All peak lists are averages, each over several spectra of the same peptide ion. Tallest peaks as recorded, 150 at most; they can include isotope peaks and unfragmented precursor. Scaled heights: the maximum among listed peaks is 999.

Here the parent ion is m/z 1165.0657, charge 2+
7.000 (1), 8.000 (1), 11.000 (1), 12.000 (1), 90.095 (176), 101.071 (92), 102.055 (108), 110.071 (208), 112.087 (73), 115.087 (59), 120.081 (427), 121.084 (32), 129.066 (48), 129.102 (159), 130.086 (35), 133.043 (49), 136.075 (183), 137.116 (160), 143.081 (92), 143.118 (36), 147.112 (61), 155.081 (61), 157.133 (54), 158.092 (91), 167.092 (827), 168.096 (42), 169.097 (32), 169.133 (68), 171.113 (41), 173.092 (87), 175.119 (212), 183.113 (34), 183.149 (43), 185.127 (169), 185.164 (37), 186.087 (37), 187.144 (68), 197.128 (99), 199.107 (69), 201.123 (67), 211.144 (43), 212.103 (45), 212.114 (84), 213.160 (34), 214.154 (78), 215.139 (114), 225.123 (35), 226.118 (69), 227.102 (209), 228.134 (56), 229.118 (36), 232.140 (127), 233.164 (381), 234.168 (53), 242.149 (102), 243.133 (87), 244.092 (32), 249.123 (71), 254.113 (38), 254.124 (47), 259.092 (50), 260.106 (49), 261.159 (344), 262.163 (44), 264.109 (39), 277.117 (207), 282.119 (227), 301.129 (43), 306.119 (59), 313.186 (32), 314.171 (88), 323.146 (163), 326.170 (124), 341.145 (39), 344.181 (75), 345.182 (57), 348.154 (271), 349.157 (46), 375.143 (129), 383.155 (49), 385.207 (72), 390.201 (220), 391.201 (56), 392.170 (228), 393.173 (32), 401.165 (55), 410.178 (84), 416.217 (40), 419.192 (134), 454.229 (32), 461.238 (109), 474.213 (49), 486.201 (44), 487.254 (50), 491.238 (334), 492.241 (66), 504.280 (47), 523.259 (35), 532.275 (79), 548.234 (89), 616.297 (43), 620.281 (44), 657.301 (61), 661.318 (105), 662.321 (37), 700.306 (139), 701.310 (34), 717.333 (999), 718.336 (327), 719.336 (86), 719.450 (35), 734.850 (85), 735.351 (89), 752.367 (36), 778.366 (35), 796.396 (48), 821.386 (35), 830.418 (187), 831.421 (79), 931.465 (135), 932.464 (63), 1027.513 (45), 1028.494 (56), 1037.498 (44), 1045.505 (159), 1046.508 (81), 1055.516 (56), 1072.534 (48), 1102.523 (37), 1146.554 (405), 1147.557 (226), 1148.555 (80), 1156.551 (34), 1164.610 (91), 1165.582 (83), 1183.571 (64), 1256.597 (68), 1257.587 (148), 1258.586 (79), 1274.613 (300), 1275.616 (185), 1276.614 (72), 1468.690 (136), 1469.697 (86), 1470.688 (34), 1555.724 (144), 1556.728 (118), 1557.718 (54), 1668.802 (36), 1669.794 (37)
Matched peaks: 175.119 -> y1 +R, 232.140 -> y2 +G, 392.170 -> y3 +C[Carbamidomethyl], 491.238 -> y4 +V, 620.281 -> y5 +E, 717.333 -> y6 +P, 830.418 -> y7 +L, 931.465 -> y8 +T, 1045.505 -> y9 +N, 1146.554 -> y10 +T, 1274.613 -> y11 +Q, 1468.690 -> y12 +H[Carbamidomethyl], 734.850 -> y12++, 1555.724 -> y13 +S, 778.366 -> y13++, 1668.802 -> y14 +L, 261.159 -> b2 +IF, 390.201 -> b3 +E, 461.238 -> b4 +A, 532.275 -> b5 +A, 661.318 -> b6 +E, 1055.516 -> b9 +LSH[Carbamidomethyl], 1183.571 -> b10 +Q, 158.092 -> y1-NH3, 375.143 -> y3-NH3, 474.213 -> y4-NH3, 700.306 -> y6-NH3, 1256.597 -> y11-H2O, 1257.587 -> y11-NH3, 1037.498 -> b9-H2O, 233.164 -> a2, 504.280 -> a5, 1027.513 -> a9, 1156.551 -> p-NH3++, 115.087 -> internal-AA-CO, 143.081 -> internal-AA, 183.113 -> internal-LS-H2O, 183.149 -> internal-LP-CO, 187.144 -> internal-TL-CO, 197.128 -> internal-TL-H2O, 199.107 -> internal-PE-CO, 201.123 -> internal-LS, 211.144 -> internal-LP, 215.139 -> internal-TL, 225.123 -> internal-EL-H2O, 227.102 -> internal-PE, 229.118 -> internal-EV, 243.133 -> internal-EL, 249.123 -> internal-FE-CO, 254.124 -> internal-SH[Carbamidomethyl]-CO, 260.106 -> internal-VC[Carbamidomethyl], 264.109 -> internal-SH[Carbamidomethyl]-H2O, 277.117 -> internal-FE, 282.119 -> internal-SH[Carbamidomethyl], 314.171 -> internal-AEL, 323.146 -> internal-H[Carbamidomethyl]Q, 326.170 -> internal-PEV, 348.154 -> internal-FEA, 385.207 -> internal-AAEL, 401.165 -> internal-EAAE, 410.178 -> internal-SH[Carbamidomethyl]Q, 419.192 -> internal-FEAA, 486.201 -> internal-PEVC[Carbamidomethyl], 523.259 -> internal-LSH[Carbamidomethyl]Q, 101.071 -> immonium Q, 102.055 -> immonium E, 110.071 -> immonium H, 112.087 -> immonium R-NH3, 120.081 -> immonium F, 133.043 -> immonium C(cam), 121.084 -> immonium F isotope, 234.168 -> a2 isotope, 262.163 -> b2 isotope, 349.157 -> internal-FEA isotope, 391.201 -> b3 isotope, 393.173 -> y3 isotope, 492.241 -> y4 isotope, 662.321 -> b6 isotope, 701.310 -> y6-NH3 isotope, 718.336 -> y6 isotope, 719.336 -> y6 2nd isotope, 735.351 -> y12++ isotope, 831.421 -> y7 isotope, 932.464 -> y8 isotope, 1046.508 -> y9 isotope, 1147.557 -> y10 isotope, 1148.555 -> y10 2nd isotope, 1258.586 -> y11-NH3 isotope, 1275.616 -> y11 isotope, 1276.614 -> y11 2nd isotope, 1469.697 -> y12 isotope, 1470.688 -> y12 2nd isotope, 1556.728 -> y13 isotope, 1557.718 -> y13 2nd isotope, 1669.794 -> y14 isotope
Top hit: IFEAAELSH[Carbamidomethyl]QTNTLPEVC[Carbamidomethyl]GR
Confidence: 99%
Mods: carbamidomethylation on H9 and carbamidomethylation on C18
Molecular formula: C99H157N29O34S
Intensity explained: 74%
Bonds covered: 18 of 19
From protein: Glutamate synthase [NADPH] small chain (gltD, P09832)
Residues the ladder does not order: I1-F2

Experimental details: Sample organism: Escherichia coli. The fragments were produced by HCD.